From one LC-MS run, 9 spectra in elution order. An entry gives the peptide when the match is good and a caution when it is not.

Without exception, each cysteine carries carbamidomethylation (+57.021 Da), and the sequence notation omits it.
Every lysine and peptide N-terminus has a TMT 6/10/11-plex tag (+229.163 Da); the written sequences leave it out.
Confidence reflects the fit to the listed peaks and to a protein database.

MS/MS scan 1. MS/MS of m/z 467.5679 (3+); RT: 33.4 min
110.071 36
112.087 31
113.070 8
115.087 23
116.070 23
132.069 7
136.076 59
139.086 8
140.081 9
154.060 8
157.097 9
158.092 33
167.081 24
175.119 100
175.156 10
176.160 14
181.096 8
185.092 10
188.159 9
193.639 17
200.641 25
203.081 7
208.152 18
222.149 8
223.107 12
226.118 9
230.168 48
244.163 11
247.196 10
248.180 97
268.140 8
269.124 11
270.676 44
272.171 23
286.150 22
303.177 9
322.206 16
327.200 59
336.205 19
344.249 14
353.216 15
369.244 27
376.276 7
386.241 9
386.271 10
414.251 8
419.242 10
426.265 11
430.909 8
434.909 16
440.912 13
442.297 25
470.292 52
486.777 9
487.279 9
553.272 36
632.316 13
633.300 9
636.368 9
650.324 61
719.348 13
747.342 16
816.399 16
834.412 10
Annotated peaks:
112.087  immonium R-NH3
136.076  immonium Y
157.097  internal PS-CO
158.092  y1-NH3
167.081  internal PS-H2O
175.119  y1
185.092  internal PS
193.639  b1(2+)
230.168  whole tag
244.163  b2(2+)
286.150  y2-NH3
303.177  y2
327.200  b4-H3PO4(2+)
386.271  b1
419.242  b6-H3PO4(2+)
434.909  prec-H3PO4(3+)
470.292  b2-NH3
553.272  y4
632.316  y5-H2O
633.300  y5-NH3
650.324  y5
719.348  y6-H3PO4
816.399  y7-H3PO4
Proposed peptide: RTPS(ph)PSYQR
ID confidence: near certain

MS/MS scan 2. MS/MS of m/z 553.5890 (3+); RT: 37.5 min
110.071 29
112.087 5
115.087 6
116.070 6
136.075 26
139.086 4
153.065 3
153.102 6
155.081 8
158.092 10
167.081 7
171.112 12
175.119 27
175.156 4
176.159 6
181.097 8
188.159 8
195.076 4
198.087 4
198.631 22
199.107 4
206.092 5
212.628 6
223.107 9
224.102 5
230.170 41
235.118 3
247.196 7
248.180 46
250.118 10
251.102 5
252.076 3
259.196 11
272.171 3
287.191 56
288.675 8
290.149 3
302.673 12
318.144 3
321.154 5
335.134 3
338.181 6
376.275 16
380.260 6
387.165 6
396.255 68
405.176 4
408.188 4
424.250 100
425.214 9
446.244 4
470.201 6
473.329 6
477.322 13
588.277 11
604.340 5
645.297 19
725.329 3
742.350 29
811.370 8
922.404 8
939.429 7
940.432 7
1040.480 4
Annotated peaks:
110.071  immonium H
112.087  immonium R-NH3
136.075  immonium Y
155.081  internal PG
158.092  y1-NH3
171.112  internal PT-CO
175.119  y1
181.097  internal PT-H2O
199.107  internal PT
212.628  b2(2+)
223.107  internal YS-CO
230.170  whole tag
235.118  internal HP
251.102  internal YS
259.196  a1
287.191  b1
302.673  b4-H2O(2+)
318.144  internal PGY
321.154  y2-NH3
338.181  y2
396.255  a2
405.176  internal PGYS
408.188  y3-NH3
424.250  b2
425.214  y3
588.277  y4
604.340  b4-H2O
645.297  y5
725.329  y6-NH3
742.350  y6
811.370  y7-H3PO4
939.429  y8-H3PO4
940.432  y8-H3PO4+i
1040.480  y9-H3PO4
Proposed peptide: GHPTQS(ph)PGYSYR
ID confidence: likely
Alternatives: GHPT(ph)QSPGYSYR (long shot)
Positional isomers that this scan does not fully resolve.

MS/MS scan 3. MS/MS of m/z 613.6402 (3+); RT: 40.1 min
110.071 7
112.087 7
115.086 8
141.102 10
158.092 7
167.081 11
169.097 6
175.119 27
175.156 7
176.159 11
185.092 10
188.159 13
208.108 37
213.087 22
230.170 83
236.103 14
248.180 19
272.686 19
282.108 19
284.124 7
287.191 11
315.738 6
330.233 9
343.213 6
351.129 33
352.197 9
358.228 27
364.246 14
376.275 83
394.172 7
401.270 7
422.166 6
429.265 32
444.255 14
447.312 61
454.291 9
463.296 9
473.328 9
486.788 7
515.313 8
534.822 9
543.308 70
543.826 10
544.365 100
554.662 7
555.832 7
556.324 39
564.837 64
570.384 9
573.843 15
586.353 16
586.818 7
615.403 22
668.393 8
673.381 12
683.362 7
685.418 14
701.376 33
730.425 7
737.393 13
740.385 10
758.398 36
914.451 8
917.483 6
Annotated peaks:
141.102  internal AP-CO
169.097  internal AP
185.092  internal PD-CO
213.087  internal PD
230.170  whole tag
272.686  y3(2+)
284.124  internal PDA
287.191  b1
330.233  a2
358.228  b2
376.275  y1
401.270  a3
429.265  b3
447.312  y2
515.313  a4
543.308  b4
544.365  y3
615.403  y4
673.381  a6
683.362  b6-H2O
701.376  b6
730.425  y5
740.385  b7-H2O
758.398  b7
914.451  b9-H3PO4
Proposed peptide: GAANASGSS(ph)PDAPAK
ID confidence: very likely
Alternatives: GAANASGS(ph)SPDAPAK (long shot)
Positional isomers that this scan does not fully resolve.

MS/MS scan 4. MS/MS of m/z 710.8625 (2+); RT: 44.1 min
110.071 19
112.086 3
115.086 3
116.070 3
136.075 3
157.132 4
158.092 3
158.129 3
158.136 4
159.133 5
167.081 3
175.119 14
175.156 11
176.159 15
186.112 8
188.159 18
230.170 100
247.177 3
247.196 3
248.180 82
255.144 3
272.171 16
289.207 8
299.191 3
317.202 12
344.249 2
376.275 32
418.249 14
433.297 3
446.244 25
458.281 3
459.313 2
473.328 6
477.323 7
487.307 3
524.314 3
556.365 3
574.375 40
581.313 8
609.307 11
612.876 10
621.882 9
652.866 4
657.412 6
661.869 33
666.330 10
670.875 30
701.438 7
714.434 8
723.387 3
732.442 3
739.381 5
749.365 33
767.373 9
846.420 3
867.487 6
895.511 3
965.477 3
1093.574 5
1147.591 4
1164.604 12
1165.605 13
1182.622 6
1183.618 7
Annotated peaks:
136.075  immonium Y
230.170  whole tag
289.207  a1
317.202  b1
376.275  y1
418.249  a2
446.244  b2
459.313  y2-H2O
477.323  y2
556.365  y3-H2O
574.375  y3
581.313  a3
609.307  b3
657.412  y4-H3PO4
661.869  prec-H3PO4(2+)
666.330  b4
714.434  y5-H3PO4
749.365  b5-H3PO4
846.420  b6-H3PO4
Proposed peptide: SEYGT(ph)PTK
ID confidence: near certain

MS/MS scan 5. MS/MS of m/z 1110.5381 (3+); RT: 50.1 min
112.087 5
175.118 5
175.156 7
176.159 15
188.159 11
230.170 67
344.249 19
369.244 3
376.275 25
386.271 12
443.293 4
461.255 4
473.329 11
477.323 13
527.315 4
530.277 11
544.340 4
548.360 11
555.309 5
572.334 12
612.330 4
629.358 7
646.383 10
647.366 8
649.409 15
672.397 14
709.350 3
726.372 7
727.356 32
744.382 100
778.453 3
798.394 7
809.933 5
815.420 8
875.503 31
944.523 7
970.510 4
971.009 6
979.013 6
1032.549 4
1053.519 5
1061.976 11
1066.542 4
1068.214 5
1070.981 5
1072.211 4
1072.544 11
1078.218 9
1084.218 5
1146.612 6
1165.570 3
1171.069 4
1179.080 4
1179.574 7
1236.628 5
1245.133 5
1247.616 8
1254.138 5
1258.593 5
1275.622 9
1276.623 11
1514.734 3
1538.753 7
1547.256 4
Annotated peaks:
112.087  immonium R-NH3
230.170  whole tag
376.275  y1
386.271  b1
443.293  b2
477.323  y2
530.277  b8(2+)
544.340  a3
548.360  y3
555.309  b3-NH3
572.334  b3
612.330  b4-NH3
629.358  b4
649.409  y4
726.372  b5-H2O
727.356  b5-NH3
744.382  b5
778.453  y5
798.394  b6-NH3
809.933  y13(2+)
815.420  b6
875.503  y6
944.523  y7-H2O
979.013  y17-H3PO4(2+)
1032.549  y8-NH3
1146.612  y9
1247.616  a10
1258.593  b10-NH3
1275.622  b10
1276.623  b10+i
Proposed peptide: RGEGDAPFSEPGTT(ph)STQRPSSPETATK
ID confidence: long shot
Alternatives: RGEGDAPFSEPGT(ph)TSTQRPSSPETATK (long shot); RGEGDAPFSEPGTTSTQRPSS(ph)PETATK (long shot); RGEGDAPFSEPGTTS(ph)TQRPSSPETATK (long shot)
Positional isomers that this scan does not fully resolve.

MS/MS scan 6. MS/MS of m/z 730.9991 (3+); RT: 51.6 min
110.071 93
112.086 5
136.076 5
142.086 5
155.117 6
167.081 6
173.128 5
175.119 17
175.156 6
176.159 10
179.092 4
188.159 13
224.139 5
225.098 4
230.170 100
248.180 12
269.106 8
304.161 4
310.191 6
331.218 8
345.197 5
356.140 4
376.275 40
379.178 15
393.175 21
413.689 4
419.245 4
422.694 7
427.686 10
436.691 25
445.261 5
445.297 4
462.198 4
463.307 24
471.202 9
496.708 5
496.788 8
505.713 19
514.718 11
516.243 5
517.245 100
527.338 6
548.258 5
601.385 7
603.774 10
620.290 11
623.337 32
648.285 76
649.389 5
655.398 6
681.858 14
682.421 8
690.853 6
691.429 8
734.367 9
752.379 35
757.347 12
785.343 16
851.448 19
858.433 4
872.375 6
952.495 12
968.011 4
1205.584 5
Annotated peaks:
110.071  immonium H
225.098  internal HS
230.170  whole tag
269.106  internal MH
345.197  b1
356.140  internal MHS
376.275  y1
393.175  b5(2+)
427.686  b6-H2O(2+)
436.691  b6(2+)
445.297  y2-H2O
463.307  y2
471.202  b7-H3PO4(2+)
514.718  b8-H3PO4(2+)
517.245  b3
620.290  a4
623.337  y3
648.285  b4
734.367  y4-H2O
752.379  y4
757.347  a5
785.343  b5
851.448  y5
872.375  b6
952.495  y6
Proposed peptide: DGDMHSS(ph)SLTVECSK
ID confidence: very likely
Alternatives: DGDMHSSS(ph)LTVECSK (long shot)
Positional isomers that this scan does not fully resolve.

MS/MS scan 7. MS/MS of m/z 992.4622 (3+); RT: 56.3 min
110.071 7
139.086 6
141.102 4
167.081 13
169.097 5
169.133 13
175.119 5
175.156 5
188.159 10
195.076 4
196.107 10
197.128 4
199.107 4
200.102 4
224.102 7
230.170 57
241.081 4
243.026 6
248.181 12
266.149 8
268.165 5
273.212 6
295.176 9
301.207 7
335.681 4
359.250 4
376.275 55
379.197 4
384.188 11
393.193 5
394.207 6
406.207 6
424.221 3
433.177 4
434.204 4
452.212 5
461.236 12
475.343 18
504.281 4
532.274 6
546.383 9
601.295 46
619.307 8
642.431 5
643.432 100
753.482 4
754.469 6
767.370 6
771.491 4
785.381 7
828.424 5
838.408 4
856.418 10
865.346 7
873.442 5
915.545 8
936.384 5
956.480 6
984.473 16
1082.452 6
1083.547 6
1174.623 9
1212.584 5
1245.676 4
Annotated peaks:
141.102  internal PA-CO
169.097  internal PA
169.133  internal PV-CO
197.128  internal PV
200.102  internal AQ
230.170  whole tag
268.165  internal PVA
273.212  a1
301.207  b1
359.250  y1-NH3
376.275  y1
384.188  internal PSAQ
461.236  b2
475.343  y2
504.281  a3
532.274  b3
546.383  y3
601.295  b4-H3PO4
643.432  y4
754.469  y5-NH3
771.491  y5
785.381  b6-H3PO4
856.418  b7-H3PO4
865.346  b6-H2O
915.545  y7
936.384  b7-H2O
984.473  b8-H3PO4
1082.452  b8
1083.547  b9-H3PO4
1174.623  y10
1212.584  b10-H3PO4
Proposed peptide: ACAS(ph)PSAQVEGS(ph)PVAGSDGSQPAVK
ID confidence: very likely
Alternatives: ACASPS(ph)AQVEGS(ph)PVAGSDGSQPAVK (long shot)
Positional isomers that this scan does not fully resolve.

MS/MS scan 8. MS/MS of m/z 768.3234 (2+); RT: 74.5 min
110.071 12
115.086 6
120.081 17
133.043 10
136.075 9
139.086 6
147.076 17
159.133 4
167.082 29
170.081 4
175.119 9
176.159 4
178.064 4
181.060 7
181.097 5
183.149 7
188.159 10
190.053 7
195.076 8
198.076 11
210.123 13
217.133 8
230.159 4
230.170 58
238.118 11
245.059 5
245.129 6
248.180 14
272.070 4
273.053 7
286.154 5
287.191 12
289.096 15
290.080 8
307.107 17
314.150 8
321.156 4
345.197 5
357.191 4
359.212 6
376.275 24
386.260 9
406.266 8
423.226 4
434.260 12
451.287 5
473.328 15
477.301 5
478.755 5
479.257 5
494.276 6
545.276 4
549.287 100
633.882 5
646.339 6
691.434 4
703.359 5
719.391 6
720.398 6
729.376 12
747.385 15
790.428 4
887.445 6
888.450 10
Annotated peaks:
120.081  immonium F
133.043  immonium C(cam)
147.076  y1
230.170  whole tag
287.191  b1
289.096  y2-H2O
290.080  y2-NH3
307.107  y2
406.266  a2
434.260  b2
549.287  b3
646.339  b4
719.391  a5
729.376  b5-H2O
747.385  b5
887.445  b7-H3PO4
Proposed peptide: GFDPTAS(ph)PFCQ
ID confidence: near certain

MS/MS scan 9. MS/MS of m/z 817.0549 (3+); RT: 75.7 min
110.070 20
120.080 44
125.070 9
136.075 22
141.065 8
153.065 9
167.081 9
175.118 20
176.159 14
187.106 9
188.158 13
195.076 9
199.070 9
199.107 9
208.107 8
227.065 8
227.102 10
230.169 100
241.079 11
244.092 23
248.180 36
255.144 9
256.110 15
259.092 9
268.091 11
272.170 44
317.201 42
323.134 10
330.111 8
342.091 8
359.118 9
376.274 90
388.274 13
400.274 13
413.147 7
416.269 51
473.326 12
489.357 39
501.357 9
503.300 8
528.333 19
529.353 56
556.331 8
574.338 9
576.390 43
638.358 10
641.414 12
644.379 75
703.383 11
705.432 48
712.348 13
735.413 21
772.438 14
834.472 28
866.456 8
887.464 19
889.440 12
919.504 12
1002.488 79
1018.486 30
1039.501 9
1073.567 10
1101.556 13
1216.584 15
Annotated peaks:
230.169  whole tag
241.079  internal EE-H2O
244.092  internal DQ
259.092  internal EE
317.201  b1
359.118  internal DQD
376.274  y1
388.274  a2
416.269  b2
489.357  y2
501.357  a3
529.353  b3
576.390  y3
644.379  b4
705.432  y4
772.438  b5
834.472  y5
887.464  b6
1002.488  b7
1073.567  a8
1101.556  b8
1216.584  b9
Proposed peptide: SVLDQDDVDTS(ph)MEESLK
ID confidence: likely
Alternatives: SVLDQDDVDT(ph)SMEESLK (long shot)
Positional isomers that this scan does not fully resolve.

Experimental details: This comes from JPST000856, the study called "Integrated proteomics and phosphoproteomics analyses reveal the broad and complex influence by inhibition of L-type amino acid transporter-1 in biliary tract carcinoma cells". The sample under study is from Homo sapiens. The sample: strain: KKU-213; material: biliary tract cancer cells; extract: IMAC phosphopeptide enrichment. Digest: trypsin. Instrument used: Q Exactive.